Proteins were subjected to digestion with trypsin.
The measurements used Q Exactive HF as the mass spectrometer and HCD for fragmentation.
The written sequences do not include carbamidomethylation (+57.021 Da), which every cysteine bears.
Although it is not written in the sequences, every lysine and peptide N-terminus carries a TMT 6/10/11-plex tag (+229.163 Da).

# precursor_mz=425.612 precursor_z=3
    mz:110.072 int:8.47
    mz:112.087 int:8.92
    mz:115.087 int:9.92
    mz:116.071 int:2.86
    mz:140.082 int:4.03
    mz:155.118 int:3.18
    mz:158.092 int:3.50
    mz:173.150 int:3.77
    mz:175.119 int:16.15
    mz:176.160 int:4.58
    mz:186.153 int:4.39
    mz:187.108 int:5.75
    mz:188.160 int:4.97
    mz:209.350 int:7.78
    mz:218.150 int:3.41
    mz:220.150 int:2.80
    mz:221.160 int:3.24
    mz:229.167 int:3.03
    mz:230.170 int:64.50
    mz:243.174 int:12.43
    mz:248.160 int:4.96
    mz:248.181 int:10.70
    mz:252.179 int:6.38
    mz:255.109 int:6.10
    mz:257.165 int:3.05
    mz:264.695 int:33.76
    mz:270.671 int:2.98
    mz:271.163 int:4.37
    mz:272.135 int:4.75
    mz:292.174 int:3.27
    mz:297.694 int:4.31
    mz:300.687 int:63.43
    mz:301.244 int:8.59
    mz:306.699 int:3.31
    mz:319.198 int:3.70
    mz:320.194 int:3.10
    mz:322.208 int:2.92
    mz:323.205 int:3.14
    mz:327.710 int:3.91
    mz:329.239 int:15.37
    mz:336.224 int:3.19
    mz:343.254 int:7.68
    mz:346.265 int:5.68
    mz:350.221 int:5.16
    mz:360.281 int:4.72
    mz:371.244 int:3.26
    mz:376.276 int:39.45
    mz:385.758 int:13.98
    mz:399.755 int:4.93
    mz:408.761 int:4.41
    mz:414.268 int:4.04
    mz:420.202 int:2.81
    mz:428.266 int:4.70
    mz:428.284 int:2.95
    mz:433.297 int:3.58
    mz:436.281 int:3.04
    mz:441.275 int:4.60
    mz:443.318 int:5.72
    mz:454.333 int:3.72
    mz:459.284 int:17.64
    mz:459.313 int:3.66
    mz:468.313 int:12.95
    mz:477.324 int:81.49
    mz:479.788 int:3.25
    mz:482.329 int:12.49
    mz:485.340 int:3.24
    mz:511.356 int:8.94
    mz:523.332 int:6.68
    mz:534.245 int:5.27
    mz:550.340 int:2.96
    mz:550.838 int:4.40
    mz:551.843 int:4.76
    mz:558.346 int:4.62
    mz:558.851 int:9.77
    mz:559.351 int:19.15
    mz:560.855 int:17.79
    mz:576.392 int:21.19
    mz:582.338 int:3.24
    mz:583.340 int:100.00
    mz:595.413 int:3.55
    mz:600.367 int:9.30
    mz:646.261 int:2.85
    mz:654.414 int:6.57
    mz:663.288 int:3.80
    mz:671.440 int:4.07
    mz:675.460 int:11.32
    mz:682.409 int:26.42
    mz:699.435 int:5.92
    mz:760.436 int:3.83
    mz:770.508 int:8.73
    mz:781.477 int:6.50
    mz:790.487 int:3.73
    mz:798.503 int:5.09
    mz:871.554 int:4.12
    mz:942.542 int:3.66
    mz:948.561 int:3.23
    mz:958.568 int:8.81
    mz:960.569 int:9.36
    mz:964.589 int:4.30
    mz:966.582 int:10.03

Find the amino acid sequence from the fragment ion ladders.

Precursor m/z = 425.612, charge = 3+, neutral mass = 1273.814 Da.

y-ion series, C-terminus onward, starting at 19.018 (water plus a proton):
y1 376.276: +357.258 = K(+229.16)
y2 477.324: +101.048 = T
y3 576.392: +99.068 = V
y4 675.460: +99.068 = V
y5 790.487: +115.027 = D
Step from the final y ion to the whole peptide (MH+): 484.33 = a mass that would fit R + V, after taking off the terminal +229.16

The b series goes from the N-terminus, and its starting value is a proton (1.007):
b1 329.239: +328.232 = V with the terminal +229.16
b2 485.340: +156.101 = R
b3 600.367: +115.027 = D
b4 699.435: +99.068 = V
b5 798.503: +99.068 = V
The last b ion falls 458.31 short of MH+ minus water, which corresponds to a mass that would fit K(+229.16) + T

The sequence assigned to this spectrum is VRDVVTK, and its computed mass is 1273.812 Da.

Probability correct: 0.99
Peak assignments: {"112.087": "immonium R-NH3", "230.170": "cleaved tag", "243.174": "b(2)(2+)", "272.135": "internal-RD", "292.174": "b(3)-NH3(2+)", "300.687": "b(3)(2+)", "301.244": "a(1)", "329.239": "b(1)", "350.221": "b(4)(2+)", "376.276": "y(1)", "399.755": "b(5)(2+)", "441.275": "b(6)-H2O(2+)", "459.313": "y(2)-H2O", "468.313": "b(2)-NH3", "477.324": "y(2)", "485.340": "b(2)", "576.392": "y(3)", "583.340": "b(3)-NH3", "600.367": "b(3)", "671.440": "a(4)", "675.460": "y(4)", "682.409": "b(4)-NH3", "699.435": "b(4)", "770.508": "a(5)", "781.477": "b(5)-NH3", "790.487": "y(5)", "798.503": "b(5)"}